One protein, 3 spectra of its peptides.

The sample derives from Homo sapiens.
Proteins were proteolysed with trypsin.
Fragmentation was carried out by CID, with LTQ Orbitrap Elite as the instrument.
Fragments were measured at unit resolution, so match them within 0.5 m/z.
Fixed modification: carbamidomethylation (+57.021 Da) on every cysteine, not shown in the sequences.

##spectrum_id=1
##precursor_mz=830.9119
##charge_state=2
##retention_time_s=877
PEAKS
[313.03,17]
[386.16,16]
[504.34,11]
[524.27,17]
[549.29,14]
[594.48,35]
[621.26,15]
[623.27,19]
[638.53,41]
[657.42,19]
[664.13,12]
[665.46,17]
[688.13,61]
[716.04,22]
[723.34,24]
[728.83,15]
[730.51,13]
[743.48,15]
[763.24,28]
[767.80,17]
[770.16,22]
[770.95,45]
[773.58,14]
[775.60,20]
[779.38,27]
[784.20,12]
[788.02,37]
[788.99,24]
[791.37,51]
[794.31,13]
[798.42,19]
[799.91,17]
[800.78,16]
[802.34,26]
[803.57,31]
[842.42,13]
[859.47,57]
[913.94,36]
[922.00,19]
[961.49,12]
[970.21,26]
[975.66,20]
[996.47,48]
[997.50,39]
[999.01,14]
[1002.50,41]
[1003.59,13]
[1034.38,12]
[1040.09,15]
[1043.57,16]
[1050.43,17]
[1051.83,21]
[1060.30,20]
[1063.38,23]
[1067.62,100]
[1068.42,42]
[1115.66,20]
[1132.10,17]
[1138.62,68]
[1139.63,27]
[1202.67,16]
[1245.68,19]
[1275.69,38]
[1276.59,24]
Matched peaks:
386.16 b4
594.48 b6
638.53 y12^2
665.46 b7
688.13 y13^2
802.34 b8
842.42 y8-NH3
859.47 y8
996.47 y9
997.50 y9+i
1002.50 b10
1003.59 b10+i
1067.62 y10
1115.66 b11
1138.62 y11
1139.63 y11+i
1275.69 y12
1276.59 y12+i
Peptide call: SQAVHAAHAEINEAGR
ID confidence: 99%

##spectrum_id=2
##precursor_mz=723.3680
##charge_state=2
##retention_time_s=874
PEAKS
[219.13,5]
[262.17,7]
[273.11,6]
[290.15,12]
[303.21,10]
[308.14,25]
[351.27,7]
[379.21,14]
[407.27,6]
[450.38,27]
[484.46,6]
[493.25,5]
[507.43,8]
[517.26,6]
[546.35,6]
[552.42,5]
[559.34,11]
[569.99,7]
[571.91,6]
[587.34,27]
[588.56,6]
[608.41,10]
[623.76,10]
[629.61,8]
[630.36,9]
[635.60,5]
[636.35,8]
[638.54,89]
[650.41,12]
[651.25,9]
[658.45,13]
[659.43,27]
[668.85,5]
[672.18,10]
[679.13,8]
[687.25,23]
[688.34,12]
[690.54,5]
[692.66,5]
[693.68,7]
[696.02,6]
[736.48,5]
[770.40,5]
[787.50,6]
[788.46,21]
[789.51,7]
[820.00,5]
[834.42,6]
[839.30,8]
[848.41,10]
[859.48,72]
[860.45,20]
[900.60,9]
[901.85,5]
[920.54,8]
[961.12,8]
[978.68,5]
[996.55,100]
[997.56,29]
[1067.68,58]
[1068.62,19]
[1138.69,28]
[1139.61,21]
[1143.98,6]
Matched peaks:
290.15 b3-H2O
303.21 y3
308.14 b3
351.27 a4
379.21 b4
450.38 b5
546.35 y5
559.34 a6
569.99 y11^2
587.34 b6
636.35 b13^2
638.54 y12^2
658.45 b7
659.43 y6
787.50 b8
788.46 y7
789.51 y7+i
859.48 y8
860.45 y8+i
900.60 b9
978.68 y9-H2O
996.55 y9
1067.68 y10
1068.62 y10+i
1138.69 y11
1139.61 y11+i
Peptide call: AVHAAHAEINEAGR
ID confidence: 99%

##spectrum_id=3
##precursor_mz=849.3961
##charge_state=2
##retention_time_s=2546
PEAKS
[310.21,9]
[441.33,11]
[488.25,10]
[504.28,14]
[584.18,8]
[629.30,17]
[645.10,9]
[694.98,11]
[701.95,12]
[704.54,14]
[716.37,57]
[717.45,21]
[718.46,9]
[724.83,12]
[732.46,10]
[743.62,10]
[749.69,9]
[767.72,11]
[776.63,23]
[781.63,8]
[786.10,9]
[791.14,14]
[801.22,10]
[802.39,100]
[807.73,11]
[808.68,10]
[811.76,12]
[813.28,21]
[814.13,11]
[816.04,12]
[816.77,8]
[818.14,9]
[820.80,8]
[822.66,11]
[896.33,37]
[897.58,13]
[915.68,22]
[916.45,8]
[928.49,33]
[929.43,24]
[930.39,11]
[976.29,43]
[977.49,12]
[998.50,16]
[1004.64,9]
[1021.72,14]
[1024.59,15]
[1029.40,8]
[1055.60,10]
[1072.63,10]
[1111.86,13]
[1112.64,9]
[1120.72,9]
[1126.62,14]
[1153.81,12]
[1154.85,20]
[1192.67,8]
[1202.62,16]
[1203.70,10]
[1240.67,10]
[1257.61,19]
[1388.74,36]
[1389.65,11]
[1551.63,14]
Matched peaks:
310.21 y2
441.33 y3 or b4-NH3
694.98 b12^2
802.39 b7
896.33 y7
998.50 b9
1024.59 y8
1126.62 b10
1240.67 y10 or b11-NH3
1257.61 b11
1388.74 b12
1389.65 b12+i
1551.63 b13
Peptide call: VTEQESKPVQMMYQ
ID confidence: 99%

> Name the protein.
Ovalbumin (SERPINB14, P01012, Gallus gallus).

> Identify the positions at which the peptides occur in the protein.
VTEQESKPVQMMYQ (201-214), SQAVHAAHAEINEAGR (325-340), AVHAAHAEINEAGR (327-340).

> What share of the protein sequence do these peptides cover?
Coverage by residue: 30 of 386 (8%).